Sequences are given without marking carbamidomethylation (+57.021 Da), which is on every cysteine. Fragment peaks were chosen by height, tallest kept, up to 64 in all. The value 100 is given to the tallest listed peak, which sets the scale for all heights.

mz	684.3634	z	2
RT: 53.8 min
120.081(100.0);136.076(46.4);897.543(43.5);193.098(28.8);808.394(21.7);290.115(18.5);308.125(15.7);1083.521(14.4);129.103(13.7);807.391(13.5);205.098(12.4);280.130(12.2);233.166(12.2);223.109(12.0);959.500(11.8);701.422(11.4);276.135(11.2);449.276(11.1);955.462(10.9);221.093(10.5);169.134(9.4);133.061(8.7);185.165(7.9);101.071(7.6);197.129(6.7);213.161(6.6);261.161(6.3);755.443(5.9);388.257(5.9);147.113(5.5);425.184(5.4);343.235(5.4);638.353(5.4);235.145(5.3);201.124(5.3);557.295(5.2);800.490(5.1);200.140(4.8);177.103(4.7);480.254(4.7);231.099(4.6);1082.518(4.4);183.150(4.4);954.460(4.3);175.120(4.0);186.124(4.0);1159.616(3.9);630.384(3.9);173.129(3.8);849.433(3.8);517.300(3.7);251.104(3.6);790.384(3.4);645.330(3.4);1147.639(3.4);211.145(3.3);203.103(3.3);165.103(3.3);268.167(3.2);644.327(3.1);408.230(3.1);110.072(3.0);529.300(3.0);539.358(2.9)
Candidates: {"GYSYPVALEGALK": 0.99}
Matched intensity: 38%
Backbone bonds with an ion: 9 of 12
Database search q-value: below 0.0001
Order not fixed by the main ion series: G1-Y2, G10-L12
Peak assignments:
  136.08 imm. Y
  897.54 y9
  193.10 a2
  290.12 b3-H2O
  308.13 b3
  129.10 y1-H2O
  280.13 a3
  701.42 y7
  449.28 y9 2+
  221.09 b2
  388.26 y4
  147.11 y1
  800.49 y8
  630.38 y6
  517.30 y5
  1147.64 y11
  268.17 int PVA

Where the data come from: Conditions of this sample: organism: mouse cecal microbiota; treatment: 100% U-13C glucose labelling; medium: deoxygenated M9 medium with 0.3 g/L sodium thioglycolate; setting: anaerobic incubation. Protease used: trypsin. Acquisition: HCD on Orbitrap Fusion Lumos.